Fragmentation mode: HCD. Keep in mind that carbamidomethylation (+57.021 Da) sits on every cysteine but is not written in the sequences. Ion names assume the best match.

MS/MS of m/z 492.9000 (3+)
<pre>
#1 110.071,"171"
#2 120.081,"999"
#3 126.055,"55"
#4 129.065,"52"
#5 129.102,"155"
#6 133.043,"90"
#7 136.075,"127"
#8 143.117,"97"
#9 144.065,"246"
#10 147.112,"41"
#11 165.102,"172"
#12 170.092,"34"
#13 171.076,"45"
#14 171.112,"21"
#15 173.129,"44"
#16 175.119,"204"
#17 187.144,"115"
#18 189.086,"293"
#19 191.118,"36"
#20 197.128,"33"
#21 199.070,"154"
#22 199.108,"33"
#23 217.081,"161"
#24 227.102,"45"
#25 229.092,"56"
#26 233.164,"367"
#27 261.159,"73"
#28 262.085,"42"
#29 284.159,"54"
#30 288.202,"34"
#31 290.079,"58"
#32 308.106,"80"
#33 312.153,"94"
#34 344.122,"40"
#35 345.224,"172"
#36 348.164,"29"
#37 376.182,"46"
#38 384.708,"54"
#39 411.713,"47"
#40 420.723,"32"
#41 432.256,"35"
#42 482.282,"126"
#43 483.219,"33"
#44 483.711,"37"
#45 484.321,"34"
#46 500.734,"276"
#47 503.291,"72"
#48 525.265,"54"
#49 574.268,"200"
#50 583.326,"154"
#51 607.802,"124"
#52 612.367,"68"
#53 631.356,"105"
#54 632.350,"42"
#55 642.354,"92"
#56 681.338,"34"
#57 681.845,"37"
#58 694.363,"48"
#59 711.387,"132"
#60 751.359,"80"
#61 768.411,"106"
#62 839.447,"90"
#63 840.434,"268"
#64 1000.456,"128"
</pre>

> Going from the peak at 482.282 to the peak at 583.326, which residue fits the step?
That is a gap of 101.044, so it matches threonine (T) (residue mass 101.048).

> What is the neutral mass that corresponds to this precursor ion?
1475.678 Da, where the mass equals 3 times (m/z − 1.00728).

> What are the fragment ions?
m/z 110.071: imm H
m/z 120.081: imm F
m/z 133.043: imm C(cam)
m/z 143.117: internal GL-CO
m/z 171.112: internal GL
m/z 175.119: y1
m/z 189.086: a2
m/z 199.070: b2-H2O
m/z 217.081: b2
m/z 233.164: internal LF-CO
m/z 261.159: internal LF
m/z 262.085: internal CE-CO
m/z 288.202: y2
m/z 290.079: internal CE
m/z 308.106: internal FC
m/z 312.153: b3-H2O
m/z 345.224: y3
m/z 411.713: y7-H2O²⁺
m/z 420.723: y7²⁺
m/z 482.282: y4
m/z 500.734: y8²⁺
m/z 574.268: y9²⁺
m/z 583.326: y5
m/z 681.338: y11²⁺
m/z 681.845: y11²⁺ isotope
m/z 694.363: y6-NH3
m/z 711.387: y6
m/z 840.434: y7
m/z 1000.456: y8

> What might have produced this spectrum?
DTLFCEQTHGLR
How sure: 0.99

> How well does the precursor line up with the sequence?
The calculated m/z comes out at 492.9015, for an error of -3.1 ppm.

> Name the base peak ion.
The signal at m/z 120.081 corresponds to imm F, namely the immonium ion of phenylalanine.

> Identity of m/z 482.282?
m/z 482.282 represents y4, namely the last 4 residues (HGLR), charge 1+.

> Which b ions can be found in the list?
b2.